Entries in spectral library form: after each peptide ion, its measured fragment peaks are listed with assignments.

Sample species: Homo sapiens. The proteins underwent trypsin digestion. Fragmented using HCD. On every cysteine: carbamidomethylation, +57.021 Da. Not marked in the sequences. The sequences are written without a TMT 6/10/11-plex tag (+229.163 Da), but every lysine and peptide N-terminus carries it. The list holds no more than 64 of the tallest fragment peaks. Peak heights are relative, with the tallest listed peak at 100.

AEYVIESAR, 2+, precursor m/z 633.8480
110.0713 7
112.0870 13 imm. R-NH3
115.0865 8
116.0706 11
120.0808 18
136.0757 16 imm. Y
144.0768 18
158.0925 26 y1-NH3+
165.0152 15
172.0717 10
175.1189 77 y1+
175.1560 7
188.1598 11
230.1702 100 whole tag
256.0927 8
273.1191 21
273.2126 8 a1+
283.1046 6
284.0879 7
301.1144 23
301.2071 11 b1+
315.2595 15
333.1877 21 y3+
343.2544 27
350.0958 12
367.1219 23
369.2248 19
376.2756 18
402.2550 15 a2+
430.2503 19 b2+
456.3382 16
463.3079 34
482.3093 8
496.1646 10
501.3239 7
572.3138 29
585.3824 18
592.3510 23
593.3130 37 b3+
642.4033 14
664.3863 7 a4+
682.2282 17
685.3719 12
692.3820 50 b4+
705.4346 12
743.4501 15
771.4454 26
805.4662 18 b5+
811.2688 8
819.4805 12
837.4464 14 y7+
872.4921 10
900.4871 20
924.3542 18
934.5082 13 b6+
966.5698 7
987.4954 8
1037.5542 10
1091.5579 6
1108.5897 12
1109.5834 43
1110.4954 28
1111.5956 23
1112.5839 24
How sure: secure, 99%

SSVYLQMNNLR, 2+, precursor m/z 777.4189
101.0714 18 imm. Q
104.0532 13 imm. M
106.1246 11
108.2827 8
112.0873 11 imm. R-NH3
113.8230 9
116.0710 12
121.0359 10
132.0697 10
136.0758 40 imm. Y
153.2436 9
158.0924 21 y1-NH3+
160.7559 10
170.6170 8
173.1488 12
175.1193 78 y1+
175.1562 12
179.0455 9
186.1530 11
188.1599 25
200.1395 13
211.6788 10
212.1436 18
212.1559 34
229.0928 15 int. NN
230.1702 86 whole tag
242.1500 14 int. LQ
245.1829 11
246.0908 12 int. MN
249.1595 12 int. YL-CO
271.6766 10
277.1545 16 int. YL
288.2025 10 y2+
289.2066 20 a1+
314.9207 9
317.2023 33 b1+
317.2879 8
330.6119 9
337.4342 9
364.6040 10
376.2409 18 a2+
404.2345 49 b2+
449.0603 9
475.3081 28 a3+
503.3026 77 b3+
503.7366 10
638.3691 17 a4+
647.3303 9 y5+
666.3665 100 b4+
779.4508 28 b5+
796.4734 12
907.5098 23 b6+
1051.5312 14 y8+
1236.9830 10
1263.1763 9
1398.7267 10
1601.9910 10
How sure: secure, 99%

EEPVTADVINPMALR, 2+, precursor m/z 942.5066
110.0714 14
120.0809 12
136.0757 27
158.0926 6 y1-NH3+
173.1497 8
175.1190 64 y1+
175.1563 6
177.1023 8
197.1280 6 int. PV
227.9139 11
229.1009 8 int. PM
230.1702 91 whole tag
271.1761 6 y2-NH3+
288.1194 7 int. TAD
300.1378 15 int. PMA
331.2181 41 a1+
342.2139 7 y3-NH3+
358.2297 8
359.2135 78 b1+
359.2405 8 y3+
376.2762 12
414.1807 6 int. NPMA
444.2657 6
460.2607 47 a2+
471.3138 6
473.3290 9
484.2415 14 int. PVTAD
488.2559 91 b2+
535.7820 11
558.3089 8
570.3060 19 y5-NH3+
583.3104 6 int. PVTADV
585.3104 18 b3+
587.3334 18 y5+
600.2630 10
638.3261 8
656.3807 13 a4+
684.3760 34 b4+
700.4268 7
701.3777 14 y6+
785.4234 13 b5+
814.4622 9 y7+
855.4922 7
856.4671 6 b6+
910.4911 23
913.5298 81 y8+
920.5044 7
933.4996 9 parent-H2O++
971.4893 77 b7+
973.4433 8
1028.5548 14 y9+
1070.5560 27 b8+
1099.5930 19 y10+
1183.6335 17 b9+
1200.6431 27 y11+
1297.6866 19 b10+
1299.7151 8 y12+
1396.7615 100 y13+
1507.7920 10
1525.8004 35
1708.8661 6
1709.8597 11
1725.8672 12
1726.8833 54
How sure: secure, 99%

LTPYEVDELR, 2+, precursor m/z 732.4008
101.0712 6
102.0555 11 imm. E
106.1295 8
112.0872 7 imm. R-NH3
115.0867 9
116.0709 7
118.1077 4
120.0808 14
120.7504 6
136.0758 30 imm. Y
138.6151 5
155.0819 6
156.1135 6
158.0923 15 y1-NH3+
162.9556 5
171.1125 5
173.1498 4
174.0168 4
175.1190 44 y1+
176.1593 7
181.0971 9
183.1129 8
183.1491 5
186.1123 11
186.1527 9
187.1077 5
188.1595 7
188.6757 6
212.5899 22
212.6026 10
212.6117 7
215.1390 6
229.1667 7
230.1703 100 whole tag
233.1280 18
245.0764 6
261.1233 17
271.1764 9 y2-NH3+
271.6877 5
279.2619 4
284.7399 5
288.2028 38 y2+
293.1129 5
315.2584 25 a1+
343.2546 32 b1+
347.2564 5
362.1712 7 int. TPY
376.2755 12
390.1649 25 int. PYE
400.2762 7
401.1256 5
416.3063 10 a2+
417.2443 27 y3+
419.3426 5
444.3015 20 b2+
463.3052 5
491.2150 8 int. TPYE
604.2632 5 int. PYEVD
626.3661 6
827.9772 5
833.4568 6 b5+
866.4977 4
1020.4946 8 y8+
1022.4300 5
How sure: secure, 99%